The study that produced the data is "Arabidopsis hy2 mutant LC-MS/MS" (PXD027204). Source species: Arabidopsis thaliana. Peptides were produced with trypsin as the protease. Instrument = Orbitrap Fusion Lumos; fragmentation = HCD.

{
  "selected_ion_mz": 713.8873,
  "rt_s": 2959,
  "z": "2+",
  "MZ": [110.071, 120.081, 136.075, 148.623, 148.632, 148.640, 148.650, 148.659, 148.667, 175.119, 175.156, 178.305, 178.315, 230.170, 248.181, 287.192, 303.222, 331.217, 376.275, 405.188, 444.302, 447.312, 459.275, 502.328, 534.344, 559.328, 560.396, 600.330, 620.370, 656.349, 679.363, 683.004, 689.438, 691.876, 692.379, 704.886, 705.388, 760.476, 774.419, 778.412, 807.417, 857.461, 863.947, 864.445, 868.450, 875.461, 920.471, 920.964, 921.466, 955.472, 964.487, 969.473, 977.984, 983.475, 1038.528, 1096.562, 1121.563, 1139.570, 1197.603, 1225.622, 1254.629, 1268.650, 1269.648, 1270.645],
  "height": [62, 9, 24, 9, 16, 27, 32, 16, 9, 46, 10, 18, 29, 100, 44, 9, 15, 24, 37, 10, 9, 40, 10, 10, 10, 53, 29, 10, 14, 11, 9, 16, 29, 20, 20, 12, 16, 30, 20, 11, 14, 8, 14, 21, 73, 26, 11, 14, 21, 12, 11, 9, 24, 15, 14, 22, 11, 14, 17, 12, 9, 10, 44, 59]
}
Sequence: [TMT6plex]-TLDSQTYTLR 90%
PTMs: a TMT 6/10/11-plex tag on the N-terminus; Molecular formula: C59[13C]4H104N15[15N]O21; Calculated monoisotopic mass: 1425.7666 Da; Explained intensity: 36%; Order not shown by the fragments: S4-Q5
Ions assigned: y1 (175.12), y7 (868.45), y8 (983.48), y9 (1096.56), b1 (331.22), b2 (444.30), b3 (559.33), b5 (774.42), b6 (875.46), b7 (1038.53), b8 (1139.57), b6-H2O (857.46), b8-H2O (1121.56), a1 (303.22), prec-H2O^2+ (704.89), Y immonium (136.08), whole tag (230.17), prec-H2O^2+ isotope (705.39)